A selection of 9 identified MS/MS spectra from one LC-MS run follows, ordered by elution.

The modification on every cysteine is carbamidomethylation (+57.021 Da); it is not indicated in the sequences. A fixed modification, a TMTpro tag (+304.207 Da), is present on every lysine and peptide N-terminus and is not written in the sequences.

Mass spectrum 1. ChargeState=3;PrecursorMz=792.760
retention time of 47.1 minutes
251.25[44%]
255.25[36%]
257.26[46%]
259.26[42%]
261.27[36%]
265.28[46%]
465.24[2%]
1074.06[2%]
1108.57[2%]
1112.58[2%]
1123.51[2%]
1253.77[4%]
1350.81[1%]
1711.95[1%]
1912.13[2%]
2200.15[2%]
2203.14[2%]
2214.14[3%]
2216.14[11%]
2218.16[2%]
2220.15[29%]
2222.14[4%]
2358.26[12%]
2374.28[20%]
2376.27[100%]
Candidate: CAEQGASDKQNQK
Chance of being right: 90%
Other contenders: none close
Backbone bonds with an ion: 3 of 12
Annotated peaks: 1253.77 is y5+, 1711.95 is y10+, 465.24 is b1+ +C, 1123.51 is b8+, 1350.81 is y6-H2O+, 2376.27 is precursor+

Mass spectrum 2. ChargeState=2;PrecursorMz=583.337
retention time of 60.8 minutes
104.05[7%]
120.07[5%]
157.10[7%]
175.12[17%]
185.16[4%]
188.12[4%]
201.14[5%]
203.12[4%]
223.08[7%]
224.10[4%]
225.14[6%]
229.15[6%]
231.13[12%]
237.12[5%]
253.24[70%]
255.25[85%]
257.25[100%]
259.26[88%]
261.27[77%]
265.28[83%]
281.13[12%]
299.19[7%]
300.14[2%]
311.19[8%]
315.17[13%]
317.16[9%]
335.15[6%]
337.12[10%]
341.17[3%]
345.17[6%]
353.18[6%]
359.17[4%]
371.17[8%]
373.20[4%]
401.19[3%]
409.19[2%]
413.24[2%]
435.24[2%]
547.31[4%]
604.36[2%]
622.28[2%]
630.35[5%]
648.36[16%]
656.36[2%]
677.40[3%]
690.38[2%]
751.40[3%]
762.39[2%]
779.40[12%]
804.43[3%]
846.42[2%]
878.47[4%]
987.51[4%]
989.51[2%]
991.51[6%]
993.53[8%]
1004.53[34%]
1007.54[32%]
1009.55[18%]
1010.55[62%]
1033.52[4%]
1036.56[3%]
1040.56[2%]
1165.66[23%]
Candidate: GQGTMVLR
Chance of being right: 90%
Other contenders: none close
Backbone bonds with an ion: 6 of 7
Annotated peaks: 175.12 is y1+ +R, 804.43 is y7+, 547.31 is b3+ +GQG, 648.36 is b4+ +T, 779.40 is b5+ +M, 878.47 is b6+ +V, 630.35 is b4-H2O+, 762.39 is b5-NH3+, 1165.66 is precursor+, 104.05 is imm M

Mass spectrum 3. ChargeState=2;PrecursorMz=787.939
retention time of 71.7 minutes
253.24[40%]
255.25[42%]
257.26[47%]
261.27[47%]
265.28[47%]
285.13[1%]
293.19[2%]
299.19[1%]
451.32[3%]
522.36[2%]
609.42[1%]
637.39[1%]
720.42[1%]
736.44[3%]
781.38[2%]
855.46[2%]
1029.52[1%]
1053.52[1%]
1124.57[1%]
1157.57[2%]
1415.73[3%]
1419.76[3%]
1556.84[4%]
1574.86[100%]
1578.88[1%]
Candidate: IQSSSMDAK
Chance of being right: 90%
Other contenders: none close
Backbone bonds with an ion: 6 of 8
Annotated peaks: 451.32 is y1+ +K, 522.36 is y2+ +A, 637.39 is y3+ +D, 855.46 is y5+ +SM, 1029.52 is y7+ +SS, 1157.57 is y8+ +Q, 720.42 is b4+, 1053.52 is b7+ +SMD, 1124.57 is b8+ +A, 1574.86 is precursor+

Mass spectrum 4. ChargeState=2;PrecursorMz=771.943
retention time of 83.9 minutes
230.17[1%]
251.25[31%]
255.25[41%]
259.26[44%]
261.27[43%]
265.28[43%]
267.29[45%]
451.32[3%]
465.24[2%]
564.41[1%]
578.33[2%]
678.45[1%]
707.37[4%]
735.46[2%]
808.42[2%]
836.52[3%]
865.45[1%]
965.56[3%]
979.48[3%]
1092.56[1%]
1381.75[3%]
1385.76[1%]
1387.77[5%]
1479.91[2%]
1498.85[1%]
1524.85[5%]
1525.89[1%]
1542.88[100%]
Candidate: CLETGNLK
Chance of being right: 90%
Other contenders: none close
Backbone bonds with an ion: 7 of 7
Annotated peaks: 451.32 is y1+ +K, 564.41 is y2+ +L, 678.45 is y3+ +N, 735.46 is y4+ +G, 836.52 is y5+ +T, 965.56 is y6+ +E, 465.24 is b1+ +C, 578.33 is b2+ +L, 707.37 is b3+ +E, 808.42 is b4+ +T, 865.45 is b5+ +G, 979.48 is b6+ +N, 1092.56 is b7+ +L, 1542.88 is precursor+

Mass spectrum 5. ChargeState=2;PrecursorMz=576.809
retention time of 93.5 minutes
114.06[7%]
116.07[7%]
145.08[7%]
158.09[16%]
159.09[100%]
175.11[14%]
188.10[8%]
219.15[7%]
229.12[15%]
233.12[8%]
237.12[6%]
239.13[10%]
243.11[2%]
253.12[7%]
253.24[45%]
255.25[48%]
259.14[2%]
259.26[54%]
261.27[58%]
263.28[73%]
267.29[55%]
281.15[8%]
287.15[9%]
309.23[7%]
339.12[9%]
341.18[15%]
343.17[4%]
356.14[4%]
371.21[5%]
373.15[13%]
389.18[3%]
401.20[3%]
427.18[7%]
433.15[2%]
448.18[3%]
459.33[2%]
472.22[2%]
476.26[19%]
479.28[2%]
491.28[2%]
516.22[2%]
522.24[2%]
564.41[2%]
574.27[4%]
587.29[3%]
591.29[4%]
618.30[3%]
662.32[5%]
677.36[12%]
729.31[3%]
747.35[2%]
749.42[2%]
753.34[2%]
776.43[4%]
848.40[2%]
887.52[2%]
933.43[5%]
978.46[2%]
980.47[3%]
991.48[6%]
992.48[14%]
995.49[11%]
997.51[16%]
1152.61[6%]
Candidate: WADVMAR
Chance of being right: 98%
Other contenders: none close
Backbone bonds with an ion: 4 of 6
Annotated peaks: 476.26 is y4+, 591.29 is y5+ +D, 662.32 is y6+ +A, 491.28 is b1+ +W, 677.36 is b3+ +AD, 776.43 is b4+ +V, 158.09 is y1-NH3+, 574.27 is y5-NH3+, 1152.61 is precursor+, 159.09 is imm W

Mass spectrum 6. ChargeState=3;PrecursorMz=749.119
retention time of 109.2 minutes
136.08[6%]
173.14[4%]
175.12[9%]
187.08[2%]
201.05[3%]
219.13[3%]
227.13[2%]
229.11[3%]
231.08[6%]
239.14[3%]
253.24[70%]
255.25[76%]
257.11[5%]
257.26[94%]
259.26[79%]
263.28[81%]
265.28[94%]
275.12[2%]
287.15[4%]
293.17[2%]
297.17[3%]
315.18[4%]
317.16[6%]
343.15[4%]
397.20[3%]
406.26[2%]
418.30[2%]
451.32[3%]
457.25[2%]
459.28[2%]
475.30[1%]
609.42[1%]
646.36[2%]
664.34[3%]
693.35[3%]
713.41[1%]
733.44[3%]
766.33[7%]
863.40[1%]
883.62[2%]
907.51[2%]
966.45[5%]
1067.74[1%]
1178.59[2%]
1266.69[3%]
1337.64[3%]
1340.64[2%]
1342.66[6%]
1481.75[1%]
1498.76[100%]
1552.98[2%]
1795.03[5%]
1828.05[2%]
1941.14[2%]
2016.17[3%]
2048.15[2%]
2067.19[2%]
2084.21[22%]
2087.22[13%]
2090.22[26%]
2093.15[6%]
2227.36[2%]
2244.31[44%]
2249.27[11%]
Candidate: LCDSGELVAIKK
Chance of being right: 90%
Other contenders: none close
Backbone bonds with an ion: 6 of 11
Annotated peaks: 451.32 is y1+ +K, 883.62 is y2+ +K, 1067.74 is y4+ +AI, 1552.98 is y9+, 1828.05 is y11+ +CD, 418.30 is b1+ +L, 693.35 is b3+ +CD, 966.45 is b6+ +SGE, 1178.59 is b8+ +LV, 1795.03 is b11+ +AIK

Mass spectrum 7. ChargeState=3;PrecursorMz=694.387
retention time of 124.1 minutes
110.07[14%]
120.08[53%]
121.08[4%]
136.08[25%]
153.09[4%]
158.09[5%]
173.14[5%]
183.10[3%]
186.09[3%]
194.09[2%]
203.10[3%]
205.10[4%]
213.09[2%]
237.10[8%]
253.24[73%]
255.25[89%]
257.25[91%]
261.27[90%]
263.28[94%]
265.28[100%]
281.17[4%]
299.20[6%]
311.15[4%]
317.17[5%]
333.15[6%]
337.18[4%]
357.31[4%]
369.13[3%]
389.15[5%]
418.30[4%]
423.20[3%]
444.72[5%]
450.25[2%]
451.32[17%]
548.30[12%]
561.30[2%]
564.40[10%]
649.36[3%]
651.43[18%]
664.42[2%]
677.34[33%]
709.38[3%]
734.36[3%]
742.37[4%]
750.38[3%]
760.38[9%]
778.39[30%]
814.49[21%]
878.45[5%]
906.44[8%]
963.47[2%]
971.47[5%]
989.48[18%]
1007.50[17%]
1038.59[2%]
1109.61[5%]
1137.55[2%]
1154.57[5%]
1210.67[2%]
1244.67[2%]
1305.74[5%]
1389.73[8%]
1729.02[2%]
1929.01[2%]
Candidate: NEETQTFIYSLK
Chance of being right: 99%
Other contenders: none close
Backbone bonds with an ion: 10 of 11
Annotated peaks: 451.32 is y1+ +K, 564.40 is y2+ +L, 651.43 is y3+ +S, 814.49 is y4+ +Y, 548.30 is b2+ +NE, 677.34 is b3+ +E, 778.39 is b4+ +T, 906.44 is b5+ +Q, 1007.50 is b6+ +T, 1154.57 is b7+ +F, 760.38 is b4-H2O+, 989.48 is b6-H2O+, 1137.55 is b7-NH3+, 878.45 is a5+, 120.08 is imm F, 136.08 is imm Y

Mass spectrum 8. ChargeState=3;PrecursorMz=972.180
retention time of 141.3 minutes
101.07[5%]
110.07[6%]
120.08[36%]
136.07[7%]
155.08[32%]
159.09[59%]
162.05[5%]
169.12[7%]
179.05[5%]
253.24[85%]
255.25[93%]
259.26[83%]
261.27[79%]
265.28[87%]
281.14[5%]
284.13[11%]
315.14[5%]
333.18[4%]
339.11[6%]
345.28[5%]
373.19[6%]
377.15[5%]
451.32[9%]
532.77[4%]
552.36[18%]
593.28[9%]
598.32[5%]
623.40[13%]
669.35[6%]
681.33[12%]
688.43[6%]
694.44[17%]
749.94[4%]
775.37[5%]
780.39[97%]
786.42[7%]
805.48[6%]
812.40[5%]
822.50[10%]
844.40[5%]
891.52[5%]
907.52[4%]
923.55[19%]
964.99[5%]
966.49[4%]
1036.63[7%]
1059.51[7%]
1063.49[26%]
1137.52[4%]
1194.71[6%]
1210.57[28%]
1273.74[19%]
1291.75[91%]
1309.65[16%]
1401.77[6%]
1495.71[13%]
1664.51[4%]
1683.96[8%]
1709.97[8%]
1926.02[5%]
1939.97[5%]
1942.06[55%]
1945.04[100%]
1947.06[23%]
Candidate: CTDVPGEFVWQPGTLTQAATK
Chance of being right: 99%
Other contenders: none close
Backbone bonds with an ion: 15 of 20
Annotated peaks: 451.32 is y1+ +K, 552.36 is y2+ +T, 623.40 is y3+ +A, 694.44 is y4+ +A, 822.50 is y5+ +Q, 923.55 is y6+ +T, 1036.63 is y7+ +L, 1194.71 is y9+ +GT, 1291.75 is y10+ +P, 681.33 is b3+ +CTD, 780.39 is b4+ +V, 1063.49 is b7+ +PGE, 1210.57 is b8+ +F, 1309.65 is b9+ +V, 1495.71 is b10+ +W, 805.48 is y5-NH3+, 1273.74 is y10-H2O+, 966.49 is precursor-NH3+++, 598.32 is internal PGTLTQ, 120.08 is imm F, 159.09 is imm W

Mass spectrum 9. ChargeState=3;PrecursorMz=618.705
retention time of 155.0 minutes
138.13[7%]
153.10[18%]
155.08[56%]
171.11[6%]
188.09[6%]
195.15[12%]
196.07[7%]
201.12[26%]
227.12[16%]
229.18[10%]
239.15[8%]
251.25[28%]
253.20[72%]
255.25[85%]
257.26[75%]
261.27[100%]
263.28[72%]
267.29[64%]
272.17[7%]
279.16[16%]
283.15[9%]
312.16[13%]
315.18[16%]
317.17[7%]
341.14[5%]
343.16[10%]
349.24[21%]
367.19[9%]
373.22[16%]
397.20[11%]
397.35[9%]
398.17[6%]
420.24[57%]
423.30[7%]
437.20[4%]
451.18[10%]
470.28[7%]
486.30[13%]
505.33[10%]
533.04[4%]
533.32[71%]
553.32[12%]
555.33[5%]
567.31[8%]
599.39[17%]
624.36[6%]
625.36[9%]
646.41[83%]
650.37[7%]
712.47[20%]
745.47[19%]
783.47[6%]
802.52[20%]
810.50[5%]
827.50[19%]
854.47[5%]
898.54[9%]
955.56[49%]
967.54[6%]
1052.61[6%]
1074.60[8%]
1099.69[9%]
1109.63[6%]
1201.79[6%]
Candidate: DLLVGPGADLLLTPR
Chance of being right: 99%
Other contenders: none close
Backbone bonds with an ion: 13 of 14
Annotated peaks: 272.17 is y2+ +PR, 373.22 is y3+ +T, 486.30 is y4+ +L, 599.39 is y5+ +L, 712.47 is y6+ +L, 827.50 is y7+ +D, 898.54 is y8+ +A, 955.56 is y9+ +G, 1052.61 is y10+ +P, 1109.63 is y11+ +G, 420.24 is b1+ +D, 533.32 is b2+ +L, 646.41 is b3+ +L, 745.47 is b4+ +V, 505.33 is a2+, 341.14 is internal PGAD, 567.31 is internal PGADLL

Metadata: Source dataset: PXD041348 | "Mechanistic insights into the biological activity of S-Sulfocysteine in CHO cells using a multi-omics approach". The analysed material came from Cricetulus griseus. The sample: run type: fraction series; strain: CHO-K1 GS; material: cells; extract: tryptic peptides, high pH reversed-phase fraction; fraction: fraction 3. Protease used: trypsin. Instrument of acquisition: timsTOF Pro.